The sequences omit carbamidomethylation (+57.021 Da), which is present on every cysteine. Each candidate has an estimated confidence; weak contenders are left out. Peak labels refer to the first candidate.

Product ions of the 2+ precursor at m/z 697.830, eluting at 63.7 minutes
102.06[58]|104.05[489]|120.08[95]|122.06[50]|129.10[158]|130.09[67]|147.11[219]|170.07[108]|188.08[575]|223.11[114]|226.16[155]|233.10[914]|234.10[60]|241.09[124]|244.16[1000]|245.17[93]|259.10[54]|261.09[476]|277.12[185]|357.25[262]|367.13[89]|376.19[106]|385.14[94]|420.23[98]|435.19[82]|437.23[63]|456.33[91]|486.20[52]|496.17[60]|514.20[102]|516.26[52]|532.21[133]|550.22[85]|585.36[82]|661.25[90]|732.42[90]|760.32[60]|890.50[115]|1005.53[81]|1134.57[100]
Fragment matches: 147.11 y1 +K, 244.16 y2 +P, 357.25 y3 +L, 456.33 y4 +V, 585.36 y5 +E, 732.42 y6 +F, 890.50 y8 +GT, 1005.53 y9 +D, 1134.57 y10 +E, 261.09 b2 +ME, 129.10 y1-H2O, 130.09 y1-NH3, 226.16 y2-H2O, 437.23 y8-NH3 2+, 233.10 a2, 277.12 internal FE, 435.19 internal GTFE, 102.06 imm E, 104.05 imm M, 120.08 imm F
Likeliest peptide: MEEDGTFEVLPK (almost certain, 99%)
PTMs: none
Intensity explained: 69%
Cleavages seen: 9 of 11
Protein match: Small ribosomal subunit protein uS2 (rpsB, Q04HW3)
Location: 120-131
Neutral mass: 1393.645 Da

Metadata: Species in the dataset: Streptococcus pneumoniae TIGR4 and Streptococcus pneumoniae D39. Filtered lysates separated on Superdex 75 SEC; fractions 4-5 concentrated (10 kDa cutoff), run on 12% SDS-PAGE, Coomassie-stained bands excised and trypsin-digested; LC-MS/MS on Q Exactive HF. Sample details: strain: TIGR4; genotype: wild type; material: cell lysate; extract: size-exclusion fractions 4-5, >10 kDa, SDS-PAGE band. The proteins underwent trypsin digestion. Note that the instrument was Q Exactive HF.